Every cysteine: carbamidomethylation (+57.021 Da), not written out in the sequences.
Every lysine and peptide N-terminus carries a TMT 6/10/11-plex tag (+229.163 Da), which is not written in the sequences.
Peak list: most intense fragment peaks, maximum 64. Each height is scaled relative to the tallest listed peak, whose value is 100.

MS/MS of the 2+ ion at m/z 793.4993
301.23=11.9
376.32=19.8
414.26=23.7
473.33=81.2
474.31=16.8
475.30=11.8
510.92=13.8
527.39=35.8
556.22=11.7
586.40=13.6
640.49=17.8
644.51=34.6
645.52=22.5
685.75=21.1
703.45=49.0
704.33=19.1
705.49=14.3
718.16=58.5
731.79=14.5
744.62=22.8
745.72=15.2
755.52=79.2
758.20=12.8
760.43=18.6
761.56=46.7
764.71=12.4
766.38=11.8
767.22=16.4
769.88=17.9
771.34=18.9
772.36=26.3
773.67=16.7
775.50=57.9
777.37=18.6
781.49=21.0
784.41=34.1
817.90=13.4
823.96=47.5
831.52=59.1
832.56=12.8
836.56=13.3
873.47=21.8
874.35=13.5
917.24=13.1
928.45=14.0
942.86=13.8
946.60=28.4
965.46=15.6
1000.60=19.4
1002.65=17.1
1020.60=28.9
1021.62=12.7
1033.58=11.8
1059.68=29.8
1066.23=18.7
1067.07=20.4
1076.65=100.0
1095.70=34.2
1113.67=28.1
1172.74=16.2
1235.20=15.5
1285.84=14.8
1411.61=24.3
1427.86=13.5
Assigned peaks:
  376.32 y1 +K
  473.33 y2 +P
  586.40 y3 +L
  744.62 y5 +GT
  831.52 y6 +S
  946.60 y7 +D
  1059.68 y8 +L
  1172.74 y9 +L
  1285.84 y10 +L
  301.23 b1 +A
  414.26 b2 +L
  527.39 b3 +L
  640.49 b4 +L
  755.52 b5 +D
  1000.60 b8 +SGT
  1113.67 b9 +L
  1095.70 b9-H2O
  784.41 p-H2O^2
  474.31 y2 13C
  832.56 y6 13C
Shortlist: {"ALLLDSGTLPK": "confident, 99%"}
Chemical formula: C67[13C]8H130N14[15N]2O20; Share of listed intensity explained: 37%; Backbone bonds with an ion: 9 of 10; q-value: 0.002; Taxon: Mus musculus; Cleavage: one end was not made by the enzyme

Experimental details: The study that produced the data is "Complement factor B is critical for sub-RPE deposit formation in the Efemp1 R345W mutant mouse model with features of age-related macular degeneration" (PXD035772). Material from Mus musculus was analysed. enzyme=trypsin. Mass spectrometer Orbitrap Fusion Lumos, fragmentation CID. Low-resolution MS/MS; allow 0.5 m/z on fragment masses.